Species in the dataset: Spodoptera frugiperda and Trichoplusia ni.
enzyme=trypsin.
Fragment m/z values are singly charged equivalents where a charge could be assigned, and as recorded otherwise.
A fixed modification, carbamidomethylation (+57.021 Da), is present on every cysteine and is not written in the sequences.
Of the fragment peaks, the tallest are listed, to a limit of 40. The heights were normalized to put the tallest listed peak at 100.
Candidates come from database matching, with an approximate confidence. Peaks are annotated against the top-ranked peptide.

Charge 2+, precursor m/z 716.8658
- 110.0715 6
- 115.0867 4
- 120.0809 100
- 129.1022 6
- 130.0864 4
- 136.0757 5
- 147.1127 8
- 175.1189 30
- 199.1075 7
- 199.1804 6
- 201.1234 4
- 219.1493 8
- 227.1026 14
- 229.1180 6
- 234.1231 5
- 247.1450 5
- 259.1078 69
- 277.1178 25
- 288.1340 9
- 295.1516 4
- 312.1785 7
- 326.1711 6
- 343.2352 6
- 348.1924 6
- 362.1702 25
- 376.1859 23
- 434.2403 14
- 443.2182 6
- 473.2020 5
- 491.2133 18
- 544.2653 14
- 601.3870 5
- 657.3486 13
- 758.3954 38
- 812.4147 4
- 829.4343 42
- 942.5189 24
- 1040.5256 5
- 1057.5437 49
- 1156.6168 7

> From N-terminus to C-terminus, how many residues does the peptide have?
Residues: 12.

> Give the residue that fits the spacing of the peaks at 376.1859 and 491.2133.
Gap 115.0274: aspartate (D), residue mass 115.0269.

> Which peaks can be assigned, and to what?
immonium H (110.07), immonium F (120.08), y1 (175.12), int DL-CO (201.12), int FV-CO (219.15), int DL (229.12), int FV (247.15), b2-H2O (259.11), b2 (277.12), y2-NH3 (295.15), y2 (312.18), a3 (348.19), int FVD (362.17), b3 (376.19), y3 (443.22), b4-H2O (473.20), b4 (491.21), y4 (544.27), y5 (657.35), y6 (758.40), y7-NH3 (812.41), y7 (829.43), y8 (942.52), y9-NH3 (1040.53), y9 (1057.54), y10 (1156.62)

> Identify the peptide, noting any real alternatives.
[+42.0106]-SFVDLATLTMHR
ID confidence: 99%